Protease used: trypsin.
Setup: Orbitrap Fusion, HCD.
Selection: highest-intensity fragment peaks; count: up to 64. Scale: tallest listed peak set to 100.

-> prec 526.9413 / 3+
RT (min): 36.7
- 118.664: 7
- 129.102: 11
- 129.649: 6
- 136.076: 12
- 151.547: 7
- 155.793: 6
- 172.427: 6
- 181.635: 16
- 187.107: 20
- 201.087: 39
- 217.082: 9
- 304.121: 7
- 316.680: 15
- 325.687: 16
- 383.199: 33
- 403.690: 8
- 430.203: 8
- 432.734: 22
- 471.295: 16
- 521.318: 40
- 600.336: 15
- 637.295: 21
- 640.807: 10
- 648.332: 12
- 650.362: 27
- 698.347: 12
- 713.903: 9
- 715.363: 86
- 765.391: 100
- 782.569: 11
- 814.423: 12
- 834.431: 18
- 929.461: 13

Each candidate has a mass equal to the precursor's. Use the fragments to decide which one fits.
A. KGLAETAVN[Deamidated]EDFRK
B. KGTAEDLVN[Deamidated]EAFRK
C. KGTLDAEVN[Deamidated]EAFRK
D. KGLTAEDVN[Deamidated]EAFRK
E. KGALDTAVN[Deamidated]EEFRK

D
Per candidate, the matched b and y ions number 2 for A, 9 for B, 9 for C, 12 for D and 0 for E.

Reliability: near certain, 99%
Marked peaks:
- y(1)-H2O+, 129.102
- internal-AE, 201.087
- y(5)-H2O++, 316.680
- y(5)++, 325.687
- y(6)++, 383.199
- y(7)++, 432.734
- b(5)+, 471.295
- y(4)+, 521.318
- b(6)+, 600.336
- y(11)++, 640.807
- y(5)+, 650.362
- b(7)-NH3+, 698.347
- b(7)+, 715.363
- y(6)+, 765.391
- b(8)+, 814.423
- b(9)+, 929.461